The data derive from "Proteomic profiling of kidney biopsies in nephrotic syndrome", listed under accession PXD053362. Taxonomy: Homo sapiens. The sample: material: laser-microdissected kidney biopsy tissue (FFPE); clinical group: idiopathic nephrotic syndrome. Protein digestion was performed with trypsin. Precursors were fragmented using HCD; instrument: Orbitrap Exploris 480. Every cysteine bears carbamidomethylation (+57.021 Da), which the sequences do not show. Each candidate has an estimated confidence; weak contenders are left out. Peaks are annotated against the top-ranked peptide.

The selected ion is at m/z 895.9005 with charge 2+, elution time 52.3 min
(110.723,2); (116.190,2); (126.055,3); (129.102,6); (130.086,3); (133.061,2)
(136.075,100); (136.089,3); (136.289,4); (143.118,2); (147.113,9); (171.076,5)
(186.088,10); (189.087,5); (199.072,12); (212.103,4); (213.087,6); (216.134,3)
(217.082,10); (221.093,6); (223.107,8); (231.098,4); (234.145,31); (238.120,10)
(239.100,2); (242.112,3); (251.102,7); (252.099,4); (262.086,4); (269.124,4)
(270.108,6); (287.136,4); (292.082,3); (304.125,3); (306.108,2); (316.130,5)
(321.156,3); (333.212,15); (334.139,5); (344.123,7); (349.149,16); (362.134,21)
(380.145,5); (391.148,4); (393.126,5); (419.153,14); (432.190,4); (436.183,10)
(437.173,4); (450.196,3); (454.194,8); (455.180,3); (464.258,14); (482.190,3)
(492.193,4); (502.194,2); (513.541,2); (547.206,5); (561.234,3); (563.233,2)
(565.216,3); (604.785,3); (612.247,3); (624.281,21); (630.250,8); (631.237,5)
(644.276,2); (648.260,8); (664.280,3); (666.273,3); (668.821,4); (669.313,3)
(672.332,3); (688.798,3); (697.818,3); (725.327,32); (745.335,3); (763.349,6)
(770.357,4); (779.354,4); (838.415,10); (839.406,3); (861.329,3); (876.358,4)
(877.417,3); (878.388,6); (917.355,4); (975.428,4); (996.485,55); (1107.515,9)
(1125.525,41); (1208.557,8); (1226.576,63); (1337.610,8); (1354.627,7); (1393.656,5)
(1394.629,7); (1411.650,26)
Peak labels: 147.113 -> y1 +K, 234.145 -> y2 +S, 333.212 -> y3 +V, 464.258 -> y4 +M, 624.281 -> y5 +C, 725.327 -> y6 +T, 838.415 -> y7 +L, 996.485 -> y9 +TG, 1125.525 -> y10 +E, 1226.576 -> y11 +T, 1354.627 -> y12 +Q, 1411.650 -> y13 +G, 217.082 -> b2 +ES, 380.145 -> b3 +Y, 437.173 -> b4 +G, 565.216 -> b5 +Q, 666.273 -> b6 +T, 129.102 -> y1-H2O, 130.086 -> y1-NH3, 216.134 -> y2-H2O, 877.417 -> y8-H2O, 1107.515 -> y10-H2O, 1208.557 -> y11-H2O, 604.785 -> y11-H2O^2+, 1337.610 -> y12-NH3, 668.821 -> y12-H2O^2+, 669.313 -> y12-NH3^2+, 1393.656 -> y13-H2O, 1394.629 -> y13-NH3, 697.818 -> y13-NH3^2+, 779.354 -> y14-NH3^2+, 199.072 -> b2-H2O, 362.134 -> b3-H2O, 419.153 -> b4-H2O, 547.206 -> b5-H2O, 648.260 -> b6-H2O, 189.087 -> a2, 186.088 -> int(GQ), 213.087 -> int(TE-H2O), 221.093 -> int(YG), 223.107 -> int(SY-CO), 231.098 -> int(TE), 251.102 -> int(SY), 262.086 -> int(TC), 269.124 -> int(GQT-H2O), 287.136 -> int(GQT), 349.149 -> int(YGQ), 391.148 -> int(CMV), 393.126 -> int(TCM), 432.190 -> int(GLTC), 436.183 -> int(SYGQ), 450.196 -> int(YGQT), 492.193 -> int(TCMV), 136.075 -> immonium Y
Call: ESYGQTETGLTCMVSK, firm, 99%
PTMs: only the fixed ones | Molecular formula: C73H119N19O29S2 | Theoretical neutral mass: 1789.7863 Da | Intensity explained: 80% | Source protein: Acyl-coenzyme A synthetase ACSM2A, mitochondrial (ACSM2A, Q08AH3) | Position in protein: 359-374 | Taxon: Homo sapiens | Precursor neutral mass: 1789.786 Da